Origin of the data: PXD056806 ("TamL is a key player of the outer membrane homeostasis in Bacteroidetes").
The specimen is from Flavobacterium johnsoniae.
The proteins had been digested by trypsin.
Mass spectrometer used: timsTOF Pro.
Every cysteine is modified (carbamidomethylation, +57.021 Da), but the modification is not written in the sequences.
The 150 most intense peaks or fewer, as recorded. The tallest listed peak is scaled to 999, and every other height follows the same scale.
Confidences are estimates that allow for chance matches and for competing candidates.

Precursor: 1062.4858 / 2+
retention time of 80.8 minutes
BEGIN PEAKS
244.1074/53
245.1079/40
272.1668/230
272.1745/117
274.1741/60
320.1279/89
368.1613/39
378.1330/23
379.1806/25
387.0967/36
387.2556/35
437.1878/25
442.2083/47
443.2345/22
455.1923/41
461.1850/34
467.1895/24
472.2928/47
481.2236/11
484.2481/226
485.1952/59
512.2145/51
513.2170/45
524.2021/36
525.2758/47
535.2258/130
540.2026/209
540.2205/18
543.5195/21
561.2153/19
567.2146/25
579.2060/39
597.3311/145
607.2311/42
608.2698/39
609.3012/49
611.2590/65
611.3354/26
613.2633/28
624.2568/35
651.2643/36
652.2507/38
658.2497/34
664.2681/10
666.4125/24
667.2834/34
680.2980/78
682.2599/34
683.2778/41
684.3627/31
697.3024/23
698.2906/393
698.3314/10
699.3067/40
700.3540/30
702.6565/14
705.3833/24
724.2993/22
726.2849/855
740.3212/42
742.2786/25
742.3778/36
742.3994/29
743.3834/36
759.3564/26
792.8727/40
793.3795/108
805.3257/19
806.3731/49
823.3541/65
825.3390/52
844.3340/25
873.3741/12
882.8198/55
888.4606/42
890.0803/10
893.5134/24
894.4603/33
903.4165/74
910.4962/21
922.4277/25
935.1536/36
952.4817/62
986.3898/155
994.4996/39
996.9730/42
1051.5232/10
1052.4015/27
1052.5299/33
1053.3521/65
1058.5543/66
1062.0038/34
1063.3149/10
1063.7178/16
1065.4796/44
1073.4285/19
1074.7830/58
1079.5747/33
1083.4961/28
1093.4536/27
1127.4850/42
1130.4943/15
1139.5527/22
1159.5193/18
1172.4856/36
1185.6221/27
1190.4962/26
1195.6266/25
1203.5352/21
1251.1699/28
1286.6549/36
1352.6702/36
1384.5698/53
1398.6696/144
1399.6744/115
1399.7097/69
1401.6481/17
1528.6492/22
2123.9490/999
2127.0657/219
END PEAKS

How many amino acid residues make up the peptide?
Residues: 18.

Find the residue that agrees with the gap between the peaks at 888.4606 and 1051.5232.
They sit 163.0626 apart, and that matches tyrosine (Y) (residue mass 163.0633).

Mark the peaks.
272.1745	y(2) +PR
484.2481	y(4) +PD
597.3311	y(5) +I
684.3627	y(6) +S
888.4606	y(8) +FG
1051.5232	y(9) +Y
1398.6696	y(12) +PYS
792.8727	y(13)^2 +W
320.1279	b(3) +DGF
540.2026	b(5) +YG
726.2849	b(6) +W
823.3541	b(7) +P
986.3898	b(8) +Y
1073.4285	b(9) +S
805.3257	b(7)-18
512.2145	a(5)
698.2906	a(6)
2123.9490	prec
368.1613	internal-GFY
455.1923	internal-SYFG
1399.6744	y(12)+i

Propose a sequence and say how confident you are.
#1 DGFYGWPYSYFGSIPDPR	near certain

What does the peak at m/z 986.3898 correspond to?
The ion observed at m/z 986.3898 is b(8). It represents the first 8 residues (DGFYGWPY), charge 1+.

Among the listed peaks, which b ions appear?
b3, b5, b6, b7, b8 and b9.

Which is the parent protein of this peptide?
Glucose/arabinose dehydrogenase, beta-propeller fold (SAMN05444388_103413, A0A1M5LC69), residues 283 to 300; number of other genes with the same peptide: 1.

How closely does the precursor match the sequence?
The calculated m/z comes out at 1062.4785, for an error of +6.8 ppm.